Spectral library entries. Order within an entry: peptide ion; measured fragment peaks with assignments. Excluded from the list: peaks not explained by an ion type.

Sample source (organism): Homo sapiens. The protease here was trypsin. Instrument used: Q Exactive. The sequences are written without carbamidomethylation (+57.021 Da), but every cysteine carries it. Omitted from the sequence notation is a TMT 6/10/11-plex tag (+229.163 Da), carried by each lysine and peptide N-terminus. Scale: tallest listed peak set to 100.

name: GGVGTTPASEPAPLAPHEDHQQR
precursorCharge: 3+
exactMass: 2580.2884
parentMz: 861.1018
peaks:
  110.071: 49  # imm(H)
  141.102: 22  # internal-PA-CO
  169.096: 49  # internal-PA
  175.118: 20  # y1
  183.148: 54  # internal-PL-CO
  211.143: 24  # internal-PL
  230.170: 78  # whole tag
  235.118: 22  # internal-PH
  270.144: 13  # internal-TPA
  344.213: 19  # b2
  415.285: 17  # a3
  443.281: 30  # b3
  475.216: 20  # y7^2+
  500.303: 13  # b4
  523.742: 18  # y8^2+
  568.294: 100  # y4
  601.349: 57  # b5
  674.403: 34  # a6
  683.321: 28  # y5
  684.385: 22  # b6-H2O
  702.397: 88  # b6
  812.359: 25  # y6
  870.481: 21  # b8
  949.419: 16  # y7
  957.520: 27  # b9
  1046.472: 61  # y8
  1086.559: 20  # b10
  1327.642: 15  # y11
Conf.: 0.99

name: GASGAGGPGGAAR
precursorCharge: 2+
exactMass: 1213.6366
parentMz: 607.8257
peaks:
  112.086: 12  # imm(R-NH3)
  155.081: 14  # internal-GP
  158.092: 26  # y1-NH3
  175.119: 73  # y1
  212.103: 29  # internal-GGP
  229.129: 24  # y2-NH3
  230.170: 55  # whole tag
  246.156: 5  # y2
  259.196: 13  # a1
  269.123: 7  # internal-GGPG
  283.140: 13  # internal-AGGP
  287.191: 27  # b1
  300.166: 6  # y3-NH3
  330.233: 17  # a2
  354.177: 12  # internal-PGGAA
  357.187: 7  # y9^2+
  358.228: 17  # b2
  417.264: 8  # a3
  445.260: 14  # b3
  502.282: 30  # b4
  511.262: 19  # y6-NH3
  528.289: 14  # y6
  545.324: 20  # a5
  568.283: 14  # y7-NH3
  573.319: 30  # b5
  585.310: 11  # y7
  625.305: 12  # y8-NH3
  630.340: 39  # b6
  642.332: 15  # y8
  659.367: 12  # a7
  687.361: 100  # b7
  713.368: 10  # y9
  770.391: 15  # y10
  841.433: 15  # b9
  857.419: 20  # y11
  870.464: 8  # a10
  898.456: 27  # b10
  928.460: 12  # y12
  941.495: 11  # a11
  969.498: 15  # b11
Conf.: 0.99